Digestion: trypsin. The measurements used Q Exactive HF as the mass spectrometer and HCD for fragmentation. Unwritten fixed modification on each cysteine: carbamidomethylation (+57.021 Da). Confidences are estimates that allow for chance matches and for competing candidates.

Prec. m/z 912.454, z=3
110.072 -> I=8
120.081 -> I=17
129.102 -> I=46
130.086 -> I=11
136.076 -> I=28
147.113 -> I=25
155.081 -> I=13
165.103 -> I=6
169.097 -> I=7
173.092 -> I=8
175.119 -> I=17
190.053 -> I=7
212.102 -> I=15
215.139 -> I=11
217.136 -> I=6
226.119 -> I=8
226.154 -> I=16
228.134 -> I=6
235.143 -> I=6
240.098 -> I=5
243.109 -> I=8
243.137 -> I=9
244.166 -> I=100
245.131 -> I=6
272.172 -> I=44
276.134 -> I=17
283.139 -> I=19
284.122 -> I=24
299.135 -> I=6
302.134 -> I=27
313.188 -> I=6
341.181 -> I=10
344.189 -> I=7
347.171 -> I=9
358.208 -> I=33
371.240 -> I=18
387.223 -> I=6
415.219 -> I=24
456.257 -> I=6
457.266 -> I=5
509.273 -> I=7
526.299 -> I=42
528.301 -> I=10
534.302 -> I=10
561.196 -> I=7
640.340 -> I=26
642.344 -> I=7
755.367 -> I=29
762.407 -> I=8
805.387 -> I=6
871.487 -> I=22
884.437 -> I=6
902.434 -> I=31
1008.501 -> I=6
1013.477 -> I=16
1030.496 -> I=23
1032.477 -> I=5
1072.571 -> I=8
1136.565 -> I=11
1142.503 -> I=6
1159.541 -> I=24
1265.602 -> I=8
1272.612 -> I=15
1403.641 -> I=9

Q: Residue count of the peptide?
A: The peptide is 24 residues long.

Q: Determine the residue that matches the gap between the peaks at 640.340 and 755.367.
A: Gap: 115.027 | Match: aspartate (D) | Residue mass: 115.027

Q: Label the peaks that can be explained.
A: 147.113 [y_1 +K]; 244.166 [y_2 +P]; 358.208 [y_3 +N]; 526.299 [y_5 +PA]; 640.340 [y_6 +N]; 755.367 [y_7 +D]; 902.434 [y_8 +F]; 1030.496 [y_9 +Q]; 1159.541 [y_10 +E]; 1272.612 [y_11 +L]; 173.092 [b_2 +AT]; 302.134 [b_3 +E]; 415.219 [b_4 +I]; 528.301 [b_5 +L]; 642.344 [b_6 +N]; 871.487 [b_8 +KT]; 129.102 [y_1-18]; 130.086 [y_1-17]; 226.154 [y_2-18]; 341.181 [y_3-17]; 509.273 [y_5-17]; 1013.477 [y_9-17]; 1142.503 [y_10-17]; 155.081 [b_2-18]; 284.122 [b_3-18]; 387.223 [a_4]; 169.097 [int(PA)]; 212.102 [int(PN)]; 217.136 [int(ML-28)]; 228.134 [int(LN)]; 245.131 [int(ML)]; 276.134 [int(QF)]; 283.139 [int(NPA)]; 299.135 [int(PNS)]; 457.266 [int(TEIL)]; 120.081 [Imm-F]; 136.076 [Imm-Y]

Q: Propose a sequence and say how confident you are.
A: ATEILNKTPNSYMLEQFDNPANPK, 99%

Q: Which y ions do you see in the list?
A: y1, y2, y3, y5, y6, y7, y8, y9, y10 and y11.

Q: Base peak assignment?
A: The ion y_2 accounts for m/z 244.166: the last 2 residues (PK), charge 1+.